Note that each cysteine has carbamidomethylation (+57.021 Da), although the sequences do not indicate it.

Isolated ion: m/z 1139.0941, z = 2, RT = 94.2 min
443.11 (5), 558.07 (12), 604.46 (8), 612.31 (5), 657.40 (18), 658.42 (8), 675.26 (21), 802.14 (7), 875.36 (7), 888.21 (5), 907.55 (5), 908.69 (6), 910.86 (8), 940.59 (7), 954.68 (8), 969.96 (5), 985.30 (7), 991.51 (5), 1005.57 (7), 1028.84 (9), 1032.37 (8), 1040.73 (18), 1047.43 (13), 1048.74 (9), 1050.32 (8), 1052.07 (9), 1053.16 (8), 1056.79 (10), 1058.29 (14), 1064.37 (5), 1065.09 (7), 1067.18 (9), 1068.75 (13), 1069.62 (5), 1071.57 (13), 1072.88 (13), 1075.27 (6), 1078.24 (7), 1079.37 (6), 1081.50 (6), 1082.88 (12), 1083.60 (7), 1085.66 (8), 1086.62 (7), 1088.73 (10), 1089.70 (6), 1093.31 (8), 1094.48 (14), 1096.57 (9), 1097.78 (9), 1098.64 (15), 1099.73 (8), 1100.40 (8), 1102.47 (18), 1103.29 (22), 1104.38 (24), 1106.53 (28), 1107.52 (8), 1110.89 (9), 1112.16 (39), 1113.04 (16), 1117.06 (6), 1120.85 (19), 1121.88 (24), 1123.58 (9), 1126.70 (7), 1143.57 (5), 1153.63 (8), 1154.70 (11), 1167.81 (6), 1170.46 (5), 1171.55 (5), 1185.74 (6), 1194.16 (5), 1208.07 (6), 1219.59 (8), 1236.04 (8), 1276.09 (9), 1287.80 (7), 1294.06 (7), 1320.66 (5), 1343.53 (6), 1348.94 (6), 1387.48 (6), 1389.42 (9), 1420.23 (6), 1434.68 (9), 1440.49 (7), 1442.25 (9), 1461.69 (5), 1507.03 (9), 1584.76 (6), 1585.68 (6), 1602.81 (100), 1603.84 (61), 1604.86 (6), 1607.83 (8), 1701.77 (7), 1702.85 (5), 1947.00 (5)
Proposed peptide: TFVDLVPANTLPEEFLCAIK, very strong
Chemical formula: C105H165N23O31S
Calculated monoisotopic mass: 2276.1763 Da
Explained intensity: 34%
Neutral mass: 2276.174 Da
Residues the ladder does not order: F2-L5, P7-A8, P12-F15, L16-C17, A18-K20
Peak assignments: {"604.46": "y5", "1106.53": "y9", "1219.59": "y10", "1320.66": "y11", "1434.68": "y12", "1602.81": "y14", "1701.77": "y15", "1088.73": "y19 2+", "675.26": "b6", "1058.29": "b10", "1947.00": "b17", "991.51": "y8-H2O", "1584.76": "y14-H2O", "558.07": "b5-H2O", "657.40": "b6-H2O", "940.59": "b9-NH3", "1153.63": "b11-H2O", "1154.70": "b11-NH3", "1143.57": "a11", "658.42": "b6-H2O isotope", "1107.52": "y9 isotope", "1603.84": "y14 isotope", "1702.85": "y15 isotope"}

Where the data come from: Enzymatic digestion was performed using trypsin. Acquired with CID fragmentation. Fragments were measured at unit resolution, so match them within 0.5 m/z.